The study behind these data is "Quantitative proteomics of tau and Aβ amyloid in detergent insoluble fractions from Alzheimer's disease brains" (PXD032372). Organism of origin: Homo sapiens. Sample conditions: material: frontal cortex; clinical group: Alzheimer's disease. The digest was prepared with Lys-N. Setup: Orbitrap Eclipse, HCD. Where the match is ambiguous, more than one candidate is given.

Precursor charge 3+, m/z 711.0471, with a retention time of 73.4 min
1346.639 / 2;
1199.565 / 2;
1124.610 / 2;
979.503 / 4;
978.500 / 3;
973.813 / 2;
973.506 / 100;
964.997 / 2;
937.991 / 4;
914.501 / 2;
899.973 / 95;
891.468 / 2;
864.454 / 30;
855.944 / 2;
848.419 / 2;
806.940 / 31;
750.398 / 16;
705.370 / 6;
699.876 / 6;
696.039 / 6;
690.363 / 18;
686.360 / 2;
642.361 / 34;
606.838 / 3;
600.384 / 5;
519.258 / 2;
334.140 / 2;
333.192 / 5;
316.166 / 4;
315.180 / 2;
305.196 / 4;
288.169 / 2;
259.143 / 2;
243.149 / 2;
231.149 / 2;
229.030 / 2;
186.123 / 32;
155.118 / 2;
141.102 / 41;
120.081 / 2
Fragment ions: 600.384 (y5), 914.501 (y8 +NAE), 606.838 (y11^2+ +AAR), 642.361 (y12^2+ +A), 699.876 (y13^2+ +D), 750.398 (y14^2+ +T), 806.940 (y15^2+ +L), 864.454 (y16^2+ +D), 899.973 (y17^2+ +A), 973.506 (y18^2+ +F), 186.123 (b1 +[Carbamidomethyl]-K), 333.192 (b2 +F), 519.258 (b4 +AD), 848.419 (b7 +LTD), 1124.610 (y10-17), 855.944 (y16-17^2+), 964.997 (y18-17^2+), 315.180 (b2-18), 316.166 (b2-17), 305.196 (a2), 705.370 (precursor-17^3+), 334.140 (internal FAD), 120.081 (F immonium)
Top candidate: [Carbamidomethyl]-KFADLTDAAARNAELLRQA
Posterior probability: 0.45
Alternatives: K[Carbamidomethyl]FADLTDAAARNAELLRQA, 0.45
The doubt is over which residue is modified.
Taxon: Homo sapiens
Measured neutral mass: 2130.119 Da